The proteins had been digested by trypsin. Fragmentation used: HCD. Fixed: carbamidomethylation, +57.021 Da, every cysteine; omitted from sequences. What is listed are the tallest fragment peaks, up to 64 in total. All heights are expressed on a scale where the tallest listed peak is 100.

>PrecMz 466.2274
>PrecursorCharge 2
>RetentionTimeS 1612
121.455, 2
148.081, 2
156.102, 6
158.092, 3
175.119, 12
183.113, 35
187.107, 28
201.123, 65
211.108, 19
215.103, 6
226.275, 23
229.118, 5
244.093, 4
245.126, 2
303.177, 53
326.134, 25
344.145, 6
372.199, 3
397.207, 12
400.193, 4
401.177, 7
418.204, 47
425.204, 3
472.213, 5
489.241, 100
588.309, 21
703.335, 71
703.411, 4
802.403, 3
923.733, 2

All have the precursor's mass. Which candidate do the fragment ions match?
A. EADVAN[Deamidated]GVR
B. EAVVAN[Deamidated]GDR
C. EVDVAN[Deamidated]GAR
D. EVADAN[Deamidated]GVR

C

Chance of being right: 0.99
Explained peaks: 175.119 y1, 303.177 y3, 418.204 y4, 489.241 y5, 245.126 y5^2, 588.309 y6, 703.335 y7, 802.403 y8, 229.118 b2, 344.145 b3, 158.092 y1-NH3, 400.193 y4-H2O, 401.177 y4-NH3, 472.213 y5-NH3, 211.108 b2-H2O, 326.134 b3-H2O, 425.204 b4-H2O, 201.123 a2, 187.107 VD-CO internal, 215.103 VD internal, 244.093 AN[Deamidated]G internal